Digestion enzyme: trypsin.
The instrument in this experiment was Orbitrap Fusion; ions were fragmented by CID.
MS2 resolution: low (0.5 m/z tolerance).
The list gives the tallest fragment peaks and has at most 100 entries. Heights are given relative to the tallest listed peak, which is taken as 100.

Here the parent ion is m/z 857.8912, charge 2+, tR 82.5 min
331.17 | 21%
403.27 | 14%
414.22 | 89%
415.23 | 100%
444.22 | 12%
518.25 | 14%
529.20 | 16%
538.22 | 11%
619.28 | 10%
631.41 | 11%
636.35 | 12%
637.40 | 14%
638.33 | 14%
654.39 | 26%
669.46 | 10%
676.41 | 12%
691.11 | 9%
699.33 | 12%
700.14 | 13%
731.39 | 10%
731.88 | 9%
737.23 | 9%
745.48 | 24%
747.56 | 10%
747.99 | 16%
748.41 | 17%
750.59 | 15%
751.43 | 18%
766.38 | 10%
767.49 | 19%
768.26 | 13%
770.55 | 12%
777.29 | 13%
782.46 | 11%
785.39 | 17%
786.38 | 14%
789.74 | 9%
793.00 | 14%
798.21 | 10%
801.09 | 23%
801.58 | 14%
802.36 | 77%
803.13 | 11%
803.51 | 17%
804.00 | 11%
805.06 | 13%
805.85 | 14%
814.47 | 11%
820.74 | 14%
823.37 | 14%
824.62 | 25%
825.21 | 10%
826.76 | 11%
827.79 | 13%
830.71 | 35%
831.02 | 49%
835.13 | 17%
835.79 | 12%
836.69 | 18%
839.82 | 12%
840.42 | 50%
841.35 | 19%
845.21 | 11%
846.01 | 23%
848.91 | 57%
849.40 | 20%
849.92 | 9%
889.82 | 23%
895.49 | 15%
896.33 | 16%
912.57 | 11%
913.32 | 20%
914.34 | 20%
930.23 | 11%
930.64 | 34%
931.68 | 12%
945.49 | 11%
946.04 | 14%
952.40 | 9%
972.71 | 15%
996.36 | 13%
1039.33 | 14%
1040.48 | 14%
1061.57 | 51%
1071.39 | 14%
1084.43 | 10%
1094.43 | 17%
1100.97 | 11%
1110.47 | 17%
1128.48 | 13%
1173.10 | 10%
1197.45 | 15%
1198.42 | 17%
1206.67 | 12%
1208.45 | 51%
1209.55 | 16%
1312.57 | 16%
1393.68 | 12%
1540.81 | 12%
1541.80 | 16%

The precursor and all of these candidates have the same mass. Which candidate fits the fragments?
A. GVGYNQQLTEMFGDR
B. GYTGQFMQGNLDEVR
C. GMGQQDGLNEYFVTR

Choice B (GYTGQFMQGNLDEVR).

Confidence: 99%
Assignments: 403.27: y3+ | 518.25: y4+ | 631.41: y5+ | 745.48: y6+ | 802.36: y7+ | 930.64: y8+ | 1061.57: y9+ | 1208.45: y10+ | 1393.68: y12+ | 747.99: y13++ | 654.39: b6+ | 785.39: b7+ | 913.32: b8+ | 1084.43: b10+ | 1197.45: b11+ | 1312.57: b12+ | 1540.81: b14+ | 636.35: b6-H2O+ | 637.40: b6-NH3+ | 895.49: b8-H2O+ | 896.33: b8-NH3+ | 952.40: b9-H2O+ | 848.91: p-H2O++ | 931.68: y8+ M+1 | 1209.55: y10+ M+1